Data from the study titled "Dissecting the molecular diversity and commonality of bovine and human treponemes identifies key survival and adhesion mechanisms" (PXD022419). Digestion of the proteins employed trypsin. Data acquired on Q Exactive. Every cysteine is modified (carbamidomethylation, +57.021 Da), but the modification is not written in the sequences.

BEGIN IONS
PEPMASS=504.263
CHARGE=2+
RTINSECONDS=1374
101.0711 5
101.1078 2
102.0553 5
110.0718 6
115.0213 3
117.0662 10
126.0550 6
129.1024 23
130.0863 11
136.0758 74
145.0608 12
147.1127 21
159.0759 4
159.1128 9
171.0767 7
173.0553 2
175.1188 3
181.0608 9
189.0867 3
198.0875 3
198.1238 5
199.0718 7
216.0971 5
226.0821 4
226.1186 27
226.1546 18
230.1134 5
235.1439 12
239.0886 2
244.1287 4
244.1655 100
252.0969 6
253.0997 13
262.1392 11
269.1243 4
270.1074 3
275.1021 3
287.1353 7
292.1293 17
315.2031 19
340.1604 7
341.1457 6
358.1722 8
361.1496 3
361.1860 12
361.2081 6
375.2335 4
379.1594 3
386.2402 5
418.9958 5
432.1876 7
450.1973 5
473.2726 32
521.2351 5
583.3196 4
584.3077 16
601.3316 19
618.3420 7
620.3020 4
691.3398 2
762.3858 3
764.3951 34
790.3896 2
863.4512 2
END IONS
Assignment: GSVYQSAAPK
Chance of being right: 99%
Formula: C44H70N12O15; Explained intensity: 72%; Protein: 1-phosphofructokinase (fruK, A0A0B7GSE7); Protein positions: 231-240; Observed mass: 1006.511 Da
Marked peaks:
y2: 244.17
Imm-Y: 136.08
y7: 764.40
y5: 473.27
b3-H2O: 226.12
y1-H2O: 129.10
y1: 147.11
y6: 601.33
y3: 315.20
y2-H2O: 226.15
int YQ: 292.13
y6-NH3: 584.31
b2: 145.06
y1-NH3: 130.09
a2: 117.07
int QSAA: 358.17
int QSA: 287.14
int SAA: 230.11
Imm-Q: 101.07
int YQSA: 450.20
y4: 386.24
int QS: 216.10
int SA: 159.08
int QSA-H2O: 269.12
y6-H2O: 583.32
b3: 244.13
int YQS-H2O: 361.15
int YQS: 379.16
int QS-H2O: 198.09
Imm-K: 101.11